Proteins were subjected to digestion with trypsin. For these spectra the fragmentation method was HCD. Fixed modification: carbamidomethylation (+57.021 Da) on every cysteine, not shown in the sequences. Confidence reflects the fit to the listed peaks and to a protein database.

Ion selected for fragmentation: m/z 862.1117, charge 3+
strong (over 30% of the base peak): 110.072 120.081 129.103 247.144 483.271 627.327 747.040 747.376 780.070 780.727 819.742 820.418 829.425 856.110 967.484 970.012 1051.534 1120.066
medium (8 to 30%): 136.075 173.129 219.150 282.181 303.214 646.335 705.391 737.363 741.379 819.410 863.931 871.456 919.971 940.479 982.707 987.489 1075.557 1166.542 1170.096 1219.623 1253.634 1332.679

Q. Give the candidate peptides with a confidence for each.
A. VFVHYTGWLLDGTKFDSSLDRK (99%)

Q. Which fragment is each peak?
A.
110.072: imm H
120.081: imm F
129.103: y1-H2O
136.075: imm Y
219.150: a2
247.144: b2
303.214: y2
483.271: b4
627.327: y11++
646.335: b5
705.391: y6
741.379: y13++
747.040: y19+++
747.376: b6
780.070: y20+++
820.418: y7
856.110: precursor-H2O+++
940.479: b16++
967.484: y8
970.012: y17++
1051.534: y18++
1120.066: y19++
1219.623: b21++
1253.634: y11